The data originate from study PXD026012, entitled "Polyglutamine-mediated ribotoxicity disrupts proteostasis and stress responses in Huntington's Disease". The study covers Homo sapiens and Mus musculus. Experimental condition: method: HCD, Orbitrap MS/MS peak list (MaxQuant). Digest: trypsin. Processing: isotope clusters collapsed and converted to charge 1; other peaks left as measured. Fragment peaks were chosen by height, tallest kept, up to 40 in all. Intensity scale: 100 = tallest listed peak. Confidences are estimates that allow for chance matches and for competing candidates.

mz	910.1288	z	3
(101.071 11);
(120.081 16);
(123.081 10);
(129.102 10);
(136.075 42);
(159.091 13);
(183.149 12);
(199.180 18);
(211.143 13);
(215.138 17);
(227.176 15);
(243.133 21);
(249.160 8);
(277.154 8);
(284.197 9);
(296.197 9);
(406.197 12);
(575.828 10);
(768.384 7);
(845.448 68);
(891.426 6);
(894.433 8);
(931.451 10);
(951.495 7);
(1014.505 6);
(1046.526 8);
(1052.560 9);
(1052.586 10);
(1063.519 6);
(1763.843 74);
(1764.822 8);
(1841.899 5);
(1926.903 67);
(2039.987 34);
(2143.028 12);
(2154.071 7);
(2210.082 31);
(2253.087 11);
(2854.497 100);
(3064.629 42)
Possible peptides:
#1 ELYLGLLYPTEDYKVYGYVTNSK, high
Modified residues: none; Chemical formula: C129H190N26O39; Calculated monoisotopic mass: 2727.3684 Da; Precursor mass error: -1.4 ppm; Explained intensity: 42%; Bonds covered: 8 of 22; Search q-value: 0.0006; Order not shown by the fragments: E1-L2, G5-L6, P9-V15, G17-K23
Assignments:
mz,ion
768.384,y7
931.451,y8
1763.843,y15
1926.903,y16
2039.987,y17
2210.082,y19
243.133,b2
406.197,b3
129.102,y1-H2O
215.138,a2
284.197,internal LGL
136.075,immonium Y